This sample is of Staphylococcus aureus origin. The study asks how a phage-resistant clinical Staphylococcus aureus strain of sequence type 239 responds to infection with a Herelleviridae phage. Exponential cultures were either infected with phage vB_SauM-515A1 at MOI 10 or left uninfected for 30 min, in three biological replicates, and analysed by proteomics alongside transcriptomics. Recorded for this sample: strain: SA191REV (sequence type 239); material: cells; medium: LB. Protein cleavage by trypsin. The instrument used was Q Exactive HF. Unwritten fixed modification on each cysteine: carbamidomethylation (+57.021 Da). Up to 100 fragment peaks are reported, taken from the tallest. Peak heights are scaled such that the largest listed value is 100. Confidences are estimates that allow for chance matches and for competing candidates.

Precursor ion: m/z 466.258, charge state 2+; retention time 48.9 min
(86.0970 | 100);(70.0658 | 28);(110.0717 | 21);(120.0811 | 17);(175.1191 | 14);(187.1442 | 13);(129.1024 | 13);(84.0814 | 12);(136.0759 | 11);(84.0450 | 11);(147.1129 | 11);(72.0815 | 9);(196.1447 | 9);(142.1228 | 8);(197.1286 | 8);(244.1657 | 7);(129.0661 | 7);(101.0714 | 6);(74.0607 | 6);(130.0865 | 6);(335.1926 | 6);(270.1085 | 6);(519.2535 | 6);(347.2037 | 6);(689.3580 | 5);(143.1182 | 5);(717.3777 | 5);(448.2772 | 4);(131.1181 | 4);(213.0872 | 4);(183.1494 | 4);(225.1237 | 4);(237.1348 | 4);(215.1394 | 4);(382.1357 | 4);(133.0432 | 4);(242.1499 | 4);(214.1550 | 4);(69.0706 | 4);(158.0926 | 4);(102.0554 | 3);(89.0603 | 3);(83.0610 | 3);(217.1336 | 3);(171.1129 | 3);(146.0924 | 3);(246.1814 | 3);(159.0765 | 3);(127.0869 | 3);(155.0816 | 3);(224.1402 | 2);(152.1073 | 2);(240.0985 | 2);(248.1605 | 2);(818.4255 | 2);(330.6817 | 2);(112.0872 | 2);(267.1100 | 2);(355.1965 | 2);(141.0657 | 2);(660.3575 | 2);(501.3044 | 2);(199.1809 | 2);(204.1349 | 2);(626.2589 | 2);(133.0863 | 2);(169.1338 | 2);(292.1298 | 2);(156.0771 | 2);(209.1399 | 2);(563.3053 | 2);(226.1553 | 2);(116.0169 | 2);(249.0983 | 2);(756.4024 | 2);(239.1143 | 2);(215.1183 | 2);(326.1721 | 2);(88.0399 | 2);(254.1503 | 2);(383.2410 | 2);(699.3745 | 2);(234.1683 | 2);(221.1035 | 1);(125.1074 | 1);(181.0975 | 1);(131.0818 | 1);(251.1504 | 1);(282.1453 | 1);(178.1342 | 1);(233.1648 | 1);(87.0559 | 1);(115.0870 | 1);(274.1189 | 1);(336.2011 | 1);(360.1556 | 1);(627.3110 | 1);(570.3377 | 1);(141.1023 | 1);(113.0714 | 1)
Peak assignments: immonium L/I = 86.0970 | immonium P = 70.0658 | a(2) = 187.1442 | y(1)-H2O = 129.1024 | immonium K-NH3 = 84.0814 | y(1) = 147.1129 | b(2)-H2O = 197.1286 | a(3) = 244.1657 | immonium T = 74.0607 | y(1)-NH3 = 130.0865 | y(3) = 335.1926 | internal-GPD = 270.1085 | y(7) = 717.3777 | y(4) = 448.2772 | b(2) = 215.1394 | y(2) = 248.1605 | y(8) = 818.4255 | y(6)²⁺ = 330.6817 | y(6) = 660.3575 | y(5) = 563.3053 | internal-PDL = 326.1721 | immonium D = 88.0399 | b(3)-H2O = 254.1503 | y(7)-H2O = 699.3745
Proposed sequence: ITGPDLSTK
Posterior probability: 99%
Runners-up: n/a
Modified residues: none; Elemental formula: C40H70N10O15; Theoretical neutral mass: 930.5022 Da; Source protein: Thioredoxin reductase (trxB, P66010); Location: 58-66; Taxon: Staphylococcus aureus; Specificity: one end was not made by the enzyme